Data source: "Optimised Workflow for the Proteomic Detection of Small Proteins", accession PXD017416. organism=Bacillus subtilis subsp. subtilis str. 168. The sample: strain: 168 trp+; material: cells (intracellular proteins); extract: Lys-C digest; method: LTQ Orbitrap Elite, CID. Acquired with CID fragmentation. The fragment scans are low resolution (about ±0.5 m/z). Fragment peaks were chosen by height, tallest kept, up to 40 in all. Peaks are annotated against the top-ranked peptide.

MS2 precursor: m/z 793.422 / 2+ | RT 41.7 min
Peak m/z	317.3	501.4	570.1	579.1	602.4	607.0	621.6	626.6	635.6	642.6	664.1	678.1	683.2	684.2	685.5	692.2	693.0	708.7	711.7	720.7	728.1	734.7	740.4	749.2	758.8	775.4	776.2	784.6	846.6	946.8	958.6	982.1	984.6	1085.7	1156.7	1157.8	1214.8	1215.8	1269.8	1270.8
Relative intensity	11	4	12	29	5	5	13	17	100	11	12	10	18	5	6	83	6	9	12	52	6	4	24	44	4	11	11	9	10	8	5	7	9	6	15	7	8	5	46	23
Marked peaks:
- 635.6: b12(2+)
- 692.2: b13(2+)
- 720.7: b14(2+)
- 1269.8: b12
- 749.2: b15(2+) or y15-H2O(2+)
- 579.1: b11(2+)
- 740.4: b7
- 1270.8: b12 13C
- 1156.7: b11
- 317.3: y4
- 846.6: y9
- 708.7: y14(2+)
- 784.6: prec-H2O(2+)
- 984.6: b9
- 1214.8: y12
- 1157.8: b11 13C
- 1085.7: b10
- 1215.8: y12 13C
- 602.4: y7
- 501.4: y6
ID: AVSNPDRPFTAIIGGA
Conf.: 99%
Modifications: none
Molecular formula: C70H112N20O22
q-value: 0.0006
Source protein: Phosphoglycerate kinase (pgk, P40924)
Location: 181-196
Species: Bacillus subtilis
Observed mass: 1584.829 Da
Order taken from the database: A1-V2, S3-N4, P5-R7, P8-F9, G15-A16